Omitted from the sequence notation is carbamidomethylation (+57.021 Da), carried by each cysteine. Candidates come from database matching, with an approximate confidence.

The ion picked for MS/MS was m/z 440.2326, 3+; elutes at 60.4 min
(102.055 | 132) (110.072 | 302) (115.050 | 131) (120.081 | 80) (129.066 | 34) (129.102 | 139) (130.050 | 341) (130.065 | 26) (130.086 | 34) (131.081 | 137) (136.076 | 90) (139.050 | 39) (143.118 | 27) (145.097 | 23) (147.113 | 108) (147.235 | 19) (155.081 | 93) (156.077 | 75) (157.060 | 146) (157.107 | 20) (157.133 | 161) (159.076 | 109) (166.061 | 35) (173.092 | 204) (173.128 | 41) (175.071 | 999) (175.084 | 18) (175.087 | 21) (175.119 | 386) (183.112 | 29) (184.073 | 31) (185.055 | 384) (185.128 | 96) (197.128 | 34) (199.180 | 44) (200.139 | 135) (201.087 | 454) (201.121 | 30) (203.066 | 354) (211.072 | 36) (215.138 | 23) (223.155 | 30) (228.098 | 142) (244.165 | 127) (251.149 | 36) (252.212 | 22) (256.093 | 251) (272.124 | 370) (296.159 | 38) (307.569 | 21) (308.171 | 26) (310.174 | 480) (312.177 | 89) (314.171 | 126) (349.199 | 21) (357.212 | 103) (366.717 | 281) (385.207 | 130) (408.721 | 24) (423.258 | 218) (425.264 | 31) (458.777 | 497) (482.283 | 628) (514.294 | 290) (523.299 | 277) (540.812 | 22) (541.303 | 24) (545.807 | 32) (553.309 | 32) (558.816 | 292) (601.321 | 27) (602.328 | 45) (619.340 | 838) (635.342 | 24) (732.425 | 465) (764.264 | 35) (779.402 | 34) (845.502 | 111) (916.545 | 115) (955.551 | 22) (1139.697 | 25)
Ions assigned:
175.119,y1 +R
312.177,y2 +H
425.264,y3 +L
482.283,y4 +G
619.340,y5 +H
310.174,y5²⁺
732.425,y6 +I
366.717,y6²⁺
845.502,y7 +I
423.258,y7²⁺
916.545,y8 +A
458.777,y8²⁺
523.299,y9²⁺ +E
349.199,y9³⁺
558.816,y10²⁺ +A
602.328,y11²⁺ +S
203.066,b2 +DS
157.107,y1-H2O
514.294,y9-H2O²⁺
185.055,b2-H2O
256.093,b3-H2O
175.071,a2
131.081,int(SA-CO)
157.133,int(AI-CO)
159.076,int(SA)
173.092,int(AE-CO)
185.128,int(AI)
201.087,int(AE)
223.155,int(IH-CO)
251.149,int(IH)
272.124,int(AEA)
296.159,int(EAI-H2O)
308.171,int(IHG)
314.171,int(EAI)
385.207,int(AEAI)
102.055,immonium E
110.072,immonium H
Best hit: DSAEAIIHGLHR (secure, 99%)
Monoisotopic mass: 1317.6789 Da
Error: -2.3 ppm
Explained intensity: 78%
Neutral mass: 1317.676 Da
Residues whose order the peaks leave open: none

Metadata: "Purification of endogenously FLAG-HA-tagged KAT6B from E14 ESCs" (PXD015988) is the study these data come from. This one is from Mus musculus. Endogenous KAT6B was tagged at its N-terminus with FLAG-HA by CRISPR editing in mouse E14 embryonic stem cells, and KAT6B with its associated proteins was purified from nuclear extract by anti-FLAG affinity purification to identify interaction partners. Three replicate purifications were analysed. Sample details: strain: E14 embryonic stem cells; material: nuclear extract; genotype: endogenous N-terminal FLAG-HA-tagged Kat6b; treatment: FLAG affinity purification, bait KAT6B; extract: anti-FLAG pull-down eluate, in-gel trypsin digest. The protein sample was treated with trypsin for digestion. The spectra come from Orbitrap Fusion Lumos, and fragmentation was by HCD.